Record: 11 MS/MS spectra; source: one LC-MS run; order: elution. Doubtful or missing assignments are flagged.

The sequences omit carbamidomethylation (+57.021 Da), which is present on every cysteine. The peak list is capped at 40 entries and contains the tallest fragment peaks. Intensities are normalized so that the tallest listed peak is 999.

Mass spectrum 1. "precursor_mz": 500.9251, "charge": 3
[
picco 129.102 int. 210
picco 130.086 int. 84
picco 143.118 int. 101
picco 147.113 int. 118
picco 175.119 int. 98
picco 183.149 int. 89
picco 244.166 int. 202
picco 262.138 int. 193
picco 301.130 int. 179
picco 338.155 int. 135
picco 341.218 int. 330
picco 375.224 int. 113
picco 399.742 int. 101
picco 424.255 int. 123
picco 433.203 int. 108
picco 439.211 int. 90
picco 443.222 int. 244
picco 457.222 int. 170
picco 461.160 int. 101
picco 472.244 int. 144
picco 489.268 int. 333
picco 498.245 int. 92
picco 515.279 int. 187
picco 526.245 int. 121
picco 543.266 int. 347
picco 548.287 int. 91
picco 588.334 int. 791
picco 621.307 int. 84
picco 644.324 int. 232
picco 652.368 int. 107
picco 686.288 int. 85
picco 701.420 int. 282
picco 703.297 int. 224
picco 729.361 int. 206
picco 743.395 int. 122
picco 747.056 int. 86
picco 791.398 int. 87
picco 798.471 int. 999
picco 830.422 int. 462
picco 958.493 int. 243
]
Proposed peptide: NKYHCPIVNLDK
Conf.: 99%
Precursor error: -1.3 ppm | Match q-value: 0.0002
Fragment ions: 129.102 (y1-H2O) | 130.086 (y1-NH3) | 147.113 (y1) | 262.138 (y2) | 301.130 (internal-YH) | 375.224 (y3) | 399.742 (y7²⁺) | 424.255 (internal-PIVN) | 457.222 (b7²⁺) | 461.160 (internal-YHC) | 472.244 (y4-NH3) | 489.268 (y4) | 498.245 (b8-NH3²⁺) | 526.245 (b4-NH3) | 543.266 (b4) | 548.287 (y9²⁺) | 588.334 (y5) | 621.307 (y10-NH3²⁺) | 652.368 (internal-PIVNLD) | 701.420 (y6) | 703.297 (b5) | 798.471 (y7) | 958.493 (y8)

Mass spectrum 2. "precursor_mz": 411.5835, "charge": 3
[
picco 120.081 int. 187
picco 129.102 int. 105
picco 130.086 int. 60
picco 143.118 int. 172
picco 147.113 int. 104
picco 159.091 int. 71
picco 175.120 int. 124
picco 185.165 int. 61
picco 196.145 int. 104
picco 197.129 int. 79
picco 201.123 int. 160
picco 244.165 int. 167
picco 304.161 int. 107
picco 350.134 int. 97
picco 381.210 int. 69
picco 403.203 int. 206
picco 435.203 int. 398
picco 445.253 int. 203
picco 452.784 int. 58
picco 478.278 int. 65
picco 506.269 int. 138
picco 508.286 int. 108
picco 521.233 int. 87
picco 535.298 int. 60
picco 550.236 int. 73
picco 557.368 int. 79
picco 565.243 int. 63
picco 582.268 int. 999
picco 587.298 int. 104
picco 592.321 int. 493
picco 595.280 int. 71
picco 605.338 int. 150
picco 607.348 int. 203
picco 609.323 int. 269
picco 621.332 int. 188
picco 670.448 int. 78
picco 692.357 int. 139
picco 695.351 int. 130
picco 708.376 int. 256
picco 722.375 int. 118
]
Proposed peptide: GITGPHIVITPK
Conf.: 90%
Precursor error: -0.2 ppm | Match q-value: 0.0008
Fragment ions: 129.102 (y1-H2O) | 130.086 (y1-NH3) | 143.118 (a2) | 147.113 (y1) | 244.165 (y2) | 452.784 (y8²⁺) | 557.368 (y5) | 670.448 (y6)

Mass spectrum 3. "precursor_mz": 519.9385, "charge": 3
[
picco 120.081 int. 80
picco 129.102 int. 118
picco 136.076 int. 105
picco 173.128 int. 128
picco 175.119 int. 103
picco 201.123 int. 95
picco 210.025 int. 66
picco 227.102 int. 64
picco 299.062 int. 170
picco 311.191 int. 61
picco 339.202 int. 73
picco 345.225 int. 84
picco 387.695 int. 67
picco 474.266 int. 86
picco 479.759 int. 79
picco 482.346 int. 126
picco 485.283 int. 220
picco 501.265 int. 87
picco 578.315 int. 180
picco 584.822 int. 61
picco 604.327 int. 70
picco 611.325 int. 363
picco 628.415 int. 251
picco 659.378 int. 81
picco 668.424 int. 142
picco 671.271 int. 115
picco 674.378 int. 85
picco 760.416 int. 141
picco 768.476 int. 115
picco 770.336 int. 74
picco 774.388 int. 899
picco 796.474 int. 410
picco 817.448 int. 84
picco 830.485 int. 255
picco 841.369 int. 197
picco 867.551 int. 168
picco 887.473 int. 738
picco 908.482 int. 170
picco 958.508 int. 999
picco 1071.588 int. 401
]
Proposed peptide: SGSTGPLAIYHEGLR
Conf.: 99%
Precursor error: -0.7 ppm | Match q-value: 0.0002
Fragment ions: 136.076 (immonium Y) | 175.119 (y1) | 339.202 (internal-GPLA) | 345.225 (y3) | 387.695 (y6²⁺) | 474.266 (y4) | 479.759 (y8²⁺) | 584.822 (y10²⁺) | 604.327 (y11-H2O²⁺) | 611.325 (y5) | 774.388 (y6) | 887.473 (y7) | 958.508 (y8) | 1071.588 (y9)

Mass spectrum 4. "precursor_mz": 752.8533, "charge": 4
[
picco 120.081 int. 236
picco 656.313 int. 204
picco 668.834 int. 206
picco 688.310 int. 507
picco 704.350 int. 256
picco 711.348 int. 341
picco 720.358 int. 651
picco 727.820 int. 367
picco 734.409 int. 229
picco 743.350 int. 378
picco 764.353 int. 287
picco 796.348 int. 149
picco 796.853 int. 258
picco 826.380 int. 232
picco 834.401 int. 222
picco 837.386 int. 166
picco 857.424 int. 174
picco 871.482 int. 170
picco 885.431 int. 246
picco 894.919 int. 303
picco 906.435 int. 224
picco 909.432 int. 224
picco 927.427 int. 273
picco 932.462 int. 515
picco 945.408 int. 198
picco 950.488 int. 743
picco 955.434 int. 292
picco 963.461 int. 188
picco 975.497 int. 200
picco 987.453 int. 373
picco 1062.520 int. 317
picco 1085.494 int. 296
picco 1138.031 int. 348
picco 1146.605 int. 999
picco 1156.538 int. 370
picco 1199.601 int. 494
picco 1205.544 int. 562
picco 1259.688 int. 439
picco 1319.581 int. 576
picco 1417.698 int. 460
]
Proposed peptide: FAASGVHGLSYDVLHAYFQQEHEM[Oxidation]QK
Conf.: 60%
Alternatives: other (40%)
Fragment ions: 120.081 (immonium F) | 688.310 (y5) | 727.820 (y11²⁺) | 764.353 (y12-CH4SO²⁺) | 796.348 (y12²⁺) | 796.853 (y12²⁺ iso1) | 945.408 (y7) | 1156.538 (y9-CH4SO) | 1205.544 (b12) | 1417.698 (b14)

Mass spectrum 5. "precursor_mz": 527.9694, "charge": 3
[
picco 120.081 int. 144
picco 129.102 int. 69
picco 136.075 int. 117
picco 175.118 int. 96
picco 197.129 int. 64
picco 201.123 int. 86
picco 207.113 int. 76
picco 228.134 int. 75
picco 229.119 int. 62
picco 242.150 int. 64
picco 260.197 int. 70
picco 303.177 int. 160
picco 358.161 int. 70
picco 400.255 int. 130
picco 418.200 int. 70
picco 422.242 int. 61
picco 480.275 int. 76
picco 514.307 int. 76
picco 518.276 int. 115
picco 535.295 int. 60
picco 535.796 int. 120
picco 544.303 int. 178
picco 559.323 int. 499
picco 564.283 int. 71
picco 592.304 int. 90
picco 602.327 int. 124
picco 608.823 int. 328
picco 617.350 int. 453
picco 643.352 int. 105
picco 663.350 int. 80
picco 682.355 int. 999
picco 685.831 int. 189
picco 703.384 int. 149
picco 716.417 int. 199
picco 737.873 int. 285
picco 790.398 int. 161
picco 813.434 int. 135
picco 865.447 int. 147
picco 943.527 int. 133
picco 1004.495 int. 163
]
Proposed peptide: LQPVLGALSTAIDQR
Conf.: 90%
Precursor error: -1.4 ppm | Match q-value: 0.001
Fragment ions: 175.118 (y1) | 242.150 (b2) | 303.177 (y2) | 418.200 (y3) | 602.327 (y5) | 703.384 (y6) | 790.398 (y7)

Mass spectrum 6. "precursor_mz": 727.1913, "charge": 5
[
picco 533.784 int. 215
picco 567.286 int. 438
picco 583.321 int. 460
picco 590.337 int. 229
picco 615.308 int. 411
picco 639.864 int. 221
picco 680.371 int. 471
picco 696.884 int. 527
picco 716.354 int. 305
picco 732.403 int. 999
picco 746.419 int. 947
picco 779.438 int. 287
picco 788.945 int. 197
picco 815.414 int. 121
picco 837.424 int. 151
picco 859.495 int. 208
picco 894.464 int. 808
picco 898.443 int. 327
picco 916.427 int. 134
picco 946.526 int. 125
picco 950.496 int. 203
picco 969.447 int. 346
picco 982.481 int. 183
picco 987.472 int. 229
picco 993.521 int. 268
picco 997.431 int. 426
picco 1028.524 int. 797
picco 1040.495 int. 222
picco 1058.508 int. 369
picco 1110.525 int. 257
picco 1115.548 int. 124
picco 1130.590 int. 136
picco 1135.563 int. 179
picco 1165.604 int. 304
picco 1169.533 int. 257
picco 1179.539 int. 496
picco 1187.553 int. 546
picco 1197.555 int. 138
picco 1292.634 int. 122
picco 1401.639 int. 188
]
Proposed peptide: SKIPEHVFQVINALPTSTHPM[Oxidation]TQLSIGVMALQK
Conf.: 90%
Precursor error: -1.8 ppm | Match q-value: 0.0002
Fragment ions: 533.784 (b9²⁺) | 583.321 (b10²⁺) | 590.337 (y5) | 639.864 (b11²⁺) | 696.884 (b12²⁺) | 732.403 (b13²⁺) | 746.419 (y7) | 788.945 (b14²⁺) | 859.495 (y8) | 946.526 (y9) | 1028.524 (y19²⁺)

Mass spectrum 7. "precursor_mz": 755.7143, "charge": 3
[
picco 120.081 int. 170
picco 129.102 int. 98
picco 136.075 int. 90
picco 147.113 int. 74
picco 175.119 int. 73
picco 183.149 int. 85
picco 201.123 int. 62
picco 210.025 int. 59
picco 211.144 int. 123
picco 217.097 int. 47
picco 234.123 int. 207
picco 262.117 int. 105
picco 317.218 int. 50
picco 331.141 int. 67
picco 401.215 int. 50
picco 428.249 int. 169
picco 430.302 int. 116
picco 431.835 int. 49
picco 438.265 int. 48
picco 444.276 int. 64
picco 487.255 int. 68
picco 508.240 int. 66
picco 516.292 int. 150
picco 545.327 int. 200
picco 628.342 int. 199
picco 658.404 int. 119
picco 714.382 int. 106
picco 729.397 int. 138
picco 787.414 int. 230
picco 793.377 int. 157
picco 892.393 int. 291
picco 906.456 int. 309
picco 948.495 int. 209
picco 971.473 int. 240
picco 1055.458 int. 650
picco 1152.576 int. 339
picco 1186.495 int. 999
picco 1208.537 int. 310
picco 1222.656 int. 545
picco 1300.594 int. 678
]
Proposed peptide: NFSATGNFGFGIQEHIDLGIK
Conf.: 90%
Precursor error: -0.7 ppm | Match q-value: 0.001
Fragment ions: 120.081 (immonium F) | 129.102 (y1-H2O) | 147.113 (y1) | 234.123 (a2) | 262.117 (b2) | 317.218 (y3) | 331.141 (b3-H2O) | 430.302 (y4) | 545.327 (y5) | 658.404 (y6) | 787.414 (y14²⁺) | 1222.656 (y11)

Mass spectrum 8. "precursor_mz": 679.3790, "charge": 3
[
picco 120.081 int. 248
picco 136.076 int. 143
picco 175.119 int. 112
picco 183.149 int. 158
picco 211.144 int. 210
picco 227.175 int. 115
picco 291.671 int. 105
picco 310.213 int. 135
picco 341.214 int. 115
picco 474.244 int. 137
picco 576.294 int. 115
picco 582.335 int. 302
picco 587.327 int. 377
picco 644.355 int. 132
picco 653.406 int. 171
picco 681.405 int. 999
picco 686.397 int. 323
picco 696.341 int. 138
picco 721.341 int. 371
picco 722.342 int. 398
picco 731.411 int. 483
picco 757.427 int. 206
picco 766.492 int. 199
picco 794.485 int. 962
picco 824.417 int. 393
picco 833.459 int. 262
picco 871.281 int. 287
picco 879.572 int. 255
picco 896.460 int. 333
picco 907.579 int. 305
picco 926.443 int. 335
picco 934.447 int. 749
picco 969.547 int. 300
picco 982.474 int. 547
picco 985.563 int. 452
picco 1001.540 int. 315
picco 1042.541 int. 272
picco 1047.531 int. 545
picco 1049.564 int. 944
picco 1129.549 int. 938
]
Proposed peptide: RTPVQVLLFSATFNDTVK
Conf.: 90%
Precursor error: +2.4 ppm | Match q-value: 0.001
Fragment ions: 120.081 (immonium F) | 291.671 (b5²⁺) | 576.294 (y5) | 582.335 (b5) | 653.406 (a6) | 681.405 (b6) | 766.492 (a7) | 794.485 (b7) | 824.417 (y7) | 879.572 (a8) | 907.579 (b8) | 982.474 (y9) | 1129.549 (y10)

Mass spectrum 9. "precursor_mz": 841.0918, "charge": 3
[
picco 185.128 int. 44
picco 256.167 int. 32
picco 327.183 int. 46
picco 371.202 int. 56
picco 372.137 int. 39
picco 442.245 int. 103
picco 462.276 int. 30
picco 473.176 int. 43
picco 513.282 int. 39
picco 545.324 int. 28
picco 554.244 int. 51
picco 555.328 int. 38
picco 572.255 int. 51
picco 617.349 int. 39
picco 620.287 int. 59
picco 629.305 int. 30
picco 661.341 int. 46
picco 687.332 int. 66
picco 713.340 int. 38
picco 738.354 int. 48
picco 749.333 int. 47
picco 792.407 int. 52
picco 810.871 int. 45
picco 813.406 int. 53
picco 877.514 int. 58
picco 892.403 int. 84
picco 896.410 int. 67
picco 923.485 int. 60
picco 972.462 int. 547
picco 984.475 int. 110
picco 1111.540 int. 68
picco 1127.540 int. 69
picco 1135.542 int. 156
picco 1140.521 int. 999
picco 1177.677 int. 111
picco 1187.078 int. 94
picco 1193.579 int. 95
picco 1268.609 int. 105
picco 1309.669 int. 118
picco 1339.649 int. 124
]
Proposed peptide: LAAWLAIAADADAKPFFETGEEGK
Conf.: 90%
Precursor error: -0.0 ppm | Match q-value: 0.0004
Fragment ions: 185.128 (b2) | 256.167 (b3) | 442.245 (b4) | 555.328 (b5) | 620.287 (y6) | 749.333 (y7) | 896.410 (y8) | 1140.521 (y10) | 1268.609 (y11) | 1339.649 (y12)

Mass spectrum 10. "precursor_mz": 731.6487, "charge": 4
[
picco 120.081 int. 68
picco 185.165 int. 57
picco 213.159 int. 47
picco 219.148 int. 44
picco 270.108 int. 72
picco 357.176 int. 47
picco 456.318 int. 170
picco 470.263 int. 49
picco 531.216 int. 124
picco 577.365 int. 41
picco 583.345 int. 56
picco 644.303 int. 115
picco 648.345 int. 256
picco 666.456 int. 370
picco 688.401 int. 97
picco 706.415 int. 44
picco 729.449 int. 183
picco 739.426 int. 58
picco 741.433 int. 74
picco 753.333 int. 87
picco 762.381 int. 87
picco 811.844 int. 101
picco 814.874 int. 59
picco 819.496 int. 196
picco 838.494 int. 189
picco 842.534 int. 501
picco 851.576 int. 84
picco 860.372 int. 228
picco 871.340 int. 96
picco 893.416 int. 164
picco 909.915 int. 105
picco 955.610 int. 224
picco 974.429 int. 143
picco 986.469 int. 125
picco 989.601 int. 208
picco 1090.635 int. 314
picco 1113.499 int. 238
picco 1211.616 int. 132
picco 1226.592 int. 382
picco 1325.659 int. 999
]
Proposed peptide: LVEVGCNHVFAVPGDFNLLLLDQLIK
Conf.: 60%
Alternatives: other (40%)
Fragment ions: 120.081 (immonium F) | 185.165 (a2) | 213.159 (b2) | 270.108 (internal-PGD) | 357.176 (internal-LDQ) | 470.263 (internal-LLDQ) | 531.216 (internal-PGDFN) | 644.303 (internal-PGDFNL) | 729.449 (y6) | 842.534 (y7) | 955.610 (y8) | 1226.592 (b11) | 1325.659 (b12)

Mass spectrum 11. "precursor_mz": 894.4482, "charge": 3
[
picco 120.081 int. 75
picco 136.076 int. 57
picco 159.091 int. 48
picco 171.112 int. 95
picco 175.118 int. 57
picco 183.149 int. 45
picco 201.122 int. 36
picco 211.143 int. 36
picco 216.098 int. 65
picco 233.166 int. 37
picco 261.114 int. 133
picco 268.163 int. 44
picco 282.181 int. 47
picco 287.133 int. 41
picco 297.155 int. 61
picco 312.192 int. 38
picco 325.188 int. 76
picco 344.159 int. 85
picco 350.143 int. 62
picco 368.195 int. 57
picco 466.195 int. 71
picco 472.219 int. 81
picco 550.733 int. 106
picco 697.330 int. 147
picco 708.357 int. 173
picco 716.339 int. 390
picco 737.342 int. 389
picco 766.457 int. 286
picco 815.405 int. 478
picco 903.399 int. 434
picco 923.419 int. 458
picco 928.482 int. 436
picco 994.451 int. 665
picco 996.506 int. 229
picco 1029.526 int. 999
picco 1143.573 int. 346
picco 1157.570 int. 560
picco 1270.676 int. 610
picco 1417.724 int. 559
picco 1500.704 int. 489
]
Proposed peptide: VAVNTAMTDPYTFLQTIVEATHMK
Conf.: 90%
Precursor error: -0.5 ppm | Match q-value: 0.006
Fragment ions: 120.081 (immonium F) | 136.076 (immonium Y) | 171.112 (b2) | 216.098 (internal-NT) | 287.133 (internal-NTA) | 716.339 (y6) | 815.405 (y7) | 928.482 (y8) | 1029.526 (y9) | 1157.570 (y10) | 1270.676 (y11) | 1417.724 (y12)

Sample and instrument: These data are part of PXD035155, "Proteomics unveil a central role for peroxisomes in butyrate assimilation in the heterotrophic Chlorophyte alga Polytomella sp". Species of origin: Polytomella sp. SAG 198.80. The study asks which metabolic pathways let the non-photosynthetic green alga Polytomella sp. assimilate butyrate, a volatile fatty acid found in dark fermentation effluents. Cells were grown on acetate or butyrate at 1 gC/L, sampled in exponential phase and compared by label-free quantitative proteomics, with three biological replicates per carbon source. Sample details: strain: SAG 198.80; material: cells; medium: HBP medium with butyrate (1 gC/L); time: exponential growth phase. The proteins were cleaved with trypsin. Instrument for these spectra: Q Exactive HF.